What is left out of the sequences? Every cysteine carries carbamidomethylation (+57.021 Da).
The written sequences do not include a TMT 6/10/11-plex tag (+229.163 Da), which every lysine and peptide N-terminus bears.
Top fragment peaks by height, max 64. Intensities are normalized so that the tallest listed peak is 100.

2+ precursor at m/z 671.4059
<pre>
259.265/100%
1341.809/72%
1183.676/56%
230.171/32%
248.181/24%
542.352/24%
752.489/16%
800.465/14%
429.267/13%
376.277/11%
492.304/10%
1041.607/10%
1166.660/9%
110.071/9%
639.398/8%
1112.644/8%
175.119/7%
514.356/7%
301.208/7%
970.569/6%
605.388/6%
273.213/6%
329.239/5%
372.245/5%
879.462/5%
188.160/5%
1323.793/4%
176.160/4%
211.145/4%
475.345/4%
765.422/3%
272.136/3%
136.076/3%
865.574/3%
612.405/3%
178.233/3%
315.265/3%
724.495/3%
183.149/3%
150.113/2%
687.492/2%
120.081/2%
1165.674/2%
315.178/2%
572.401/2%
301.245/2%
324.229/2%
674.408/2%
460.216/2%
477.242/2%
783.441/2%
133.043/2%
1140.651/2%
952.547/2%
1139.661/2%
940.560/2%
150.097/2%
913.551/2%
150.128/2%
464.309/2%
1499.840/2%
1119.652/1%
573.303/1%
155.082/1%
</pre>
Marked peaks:
| m/z | ion |
|---|---|
| 175.119 | y1 +R |
| 477.242 | y4 +TSN |
| 800.465 | y7 +PII |
| 913.551 | y8 +L |
| 970.569 | y9 +G |
| 1041.607 | y10 +A |
| 301.208 | b1 +A |
| 372.245 | b2 +A |
| 429.267 | b3 +G |
| 542.352 | b4 +L |
| 639.398 | b5 +P |
| 752.489 | b6 +I |
| 865.574 | b7 +I |
| 272.136 | y2-NH3 |
| 460.216 | y4-NH3 |
| 573.303 | y5-NH3 |
| 783.441 | y7-NH3 |
| 273.213 | a1 |
| 514.356 | a4 |
| 724.495 | a6 |
| 1341.809 | p |
| 324.229 | int(LPI) |
| 230.171 | tag ion |
Top hit: AAGLPIITSNR
How sure: 0.99
PTMs: only the fixed ones
Mass error: -0.5 ppm
Intensity explained: 44%
Cleavages seen: 8 of 10
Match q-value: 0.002
Source protein: Spore coat protein SA (cotSA, P46915)
Position in protein: 296-306
Neutral mass: 1340.797 Da
Specificity: one end was not made by the enzyme
Residues the ladder does not order: T8-N10

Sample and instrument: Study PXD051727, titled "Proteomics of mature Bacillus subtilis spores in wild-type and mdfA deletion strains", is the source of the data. The sample was prepared from Bacillus subtilis PY79. Conditions of this sample: strain: PY79; material: mature spores; extract: high pH reversed-phase peptide fraction; fraction: 6. The peptides come from proteins digested with trypsin. Tandem mass spectra were obtained on Orbitrap Fusion.